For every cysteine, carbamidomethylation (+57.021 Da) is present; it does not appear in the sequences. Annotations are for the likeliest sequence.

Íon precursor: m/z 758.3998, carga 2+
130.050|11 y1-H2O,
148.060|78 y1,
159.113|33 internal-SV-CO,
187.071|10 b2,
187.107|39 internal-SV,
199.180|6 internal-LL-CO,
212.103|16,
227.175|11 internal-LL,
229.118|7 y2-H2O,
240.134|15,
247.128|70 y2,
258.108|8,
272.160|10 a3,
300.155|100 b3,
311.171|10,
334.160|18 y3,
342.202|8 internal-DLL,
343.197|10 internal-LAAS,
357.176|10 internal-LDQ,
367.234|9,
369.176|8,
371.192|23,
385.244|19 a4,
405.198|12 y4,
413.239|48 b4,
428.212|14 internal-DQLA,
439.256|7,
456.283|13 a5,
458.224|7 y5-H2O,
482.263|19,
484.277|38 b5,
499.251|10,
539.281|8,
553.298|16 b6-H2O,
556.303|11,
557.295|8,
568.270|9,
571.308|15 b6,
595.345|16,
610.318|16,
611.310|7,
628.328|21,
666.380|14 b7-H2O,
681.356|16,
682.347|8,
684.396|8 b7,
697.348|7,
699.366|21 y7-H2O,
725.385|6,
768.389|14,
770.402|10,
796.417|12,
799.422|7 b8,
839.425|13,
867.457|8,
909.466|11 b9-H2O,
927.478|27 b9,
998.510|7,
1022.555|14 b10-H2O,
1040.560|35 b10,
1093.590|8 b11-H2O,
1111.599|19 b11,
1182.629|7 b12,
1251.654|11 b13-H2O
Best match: ADLLASLDQLAASVE (prob. 99%)
Elemental formula: C65H110N16O25
Calculated mass: 1514.7828 Da
Cleavages seen: 13 of 14
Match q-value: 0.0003
Neutral mass: 1514.785 Da
Specificity: one end was not made by the enzyme
Order taken from the database: A1-D2

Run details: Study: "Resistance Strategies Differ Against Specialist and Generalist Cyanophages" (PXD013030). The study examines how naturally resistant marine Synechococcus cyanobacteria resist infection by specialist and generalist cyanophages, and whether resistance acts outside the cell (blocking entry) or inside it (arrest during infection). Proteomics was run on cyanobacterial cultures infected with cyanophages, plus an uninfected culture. The digesting enzyme was trypsin. The instrument was Q Exactive, and the fragmentation method was HCD.